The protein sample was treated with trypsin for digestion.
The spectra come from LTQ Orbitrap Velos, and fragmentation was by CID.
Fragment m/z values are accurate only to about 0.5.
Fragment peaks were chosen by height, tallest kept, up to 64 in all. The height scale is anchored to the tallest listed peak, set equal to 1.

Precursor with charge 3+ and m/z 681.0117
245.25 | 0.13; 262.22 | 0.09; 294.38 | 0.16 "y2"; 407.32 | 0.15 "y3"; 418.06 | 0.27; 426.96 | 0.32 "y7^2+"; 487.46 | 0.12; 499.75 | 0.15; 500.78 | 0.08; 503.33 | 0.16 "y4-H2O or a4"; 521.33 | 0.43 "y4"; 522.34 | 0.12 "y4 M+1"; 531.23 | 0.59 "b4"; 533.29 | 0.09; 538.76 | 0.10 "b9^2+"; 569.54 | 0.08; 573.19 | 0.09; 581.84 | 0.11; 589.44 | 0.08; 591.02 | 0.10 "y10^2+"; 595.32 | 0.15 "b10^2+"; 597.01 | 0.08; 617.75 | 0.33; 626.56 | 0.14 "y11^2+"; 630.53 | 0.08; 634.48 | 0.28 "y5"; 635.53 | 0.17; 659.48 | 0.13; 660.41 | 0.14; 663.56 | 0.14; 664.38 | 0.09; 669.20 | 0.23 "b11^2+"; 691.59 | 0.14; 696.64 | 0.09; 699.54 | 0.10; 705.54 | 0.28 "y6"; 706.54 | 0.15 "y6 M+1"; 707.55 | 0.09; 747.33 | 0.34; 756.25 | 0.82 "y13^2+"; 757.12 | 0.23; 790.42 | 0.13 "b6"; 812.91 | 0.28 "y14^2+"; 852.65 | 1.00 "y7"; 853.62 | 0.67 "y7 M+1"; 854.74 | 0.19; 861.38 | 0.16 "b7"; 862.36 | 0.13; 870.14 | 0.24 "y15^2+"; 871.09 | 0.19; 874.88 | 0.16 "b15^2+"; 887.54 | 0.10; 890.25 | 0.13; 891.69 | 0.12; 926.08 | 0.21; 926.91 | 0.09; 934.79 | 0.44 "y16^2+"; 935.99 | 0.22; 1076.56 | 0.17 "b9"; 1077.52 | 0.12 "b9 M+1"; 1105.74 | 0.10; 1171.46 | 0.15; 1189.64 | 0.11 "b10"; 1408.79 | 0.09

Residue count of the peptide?
17 residues in total.

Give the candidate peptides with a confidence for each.
[+42.0106]-MEDLC[+57.0215]VANTLFALNLFK
Match probability: 0.99

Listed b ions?
b4, b6, b7, b9, b10, b11 and b15.

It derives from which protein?
Plasminogen activator inhibitor 2 (SERPINB2, P05120), residues 1 to 17.

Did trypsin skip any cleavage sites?
None present.

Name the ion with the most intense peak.
Peak m/z 852.65 -> y7: the last 7 residues (FALNLFK), charge 1+.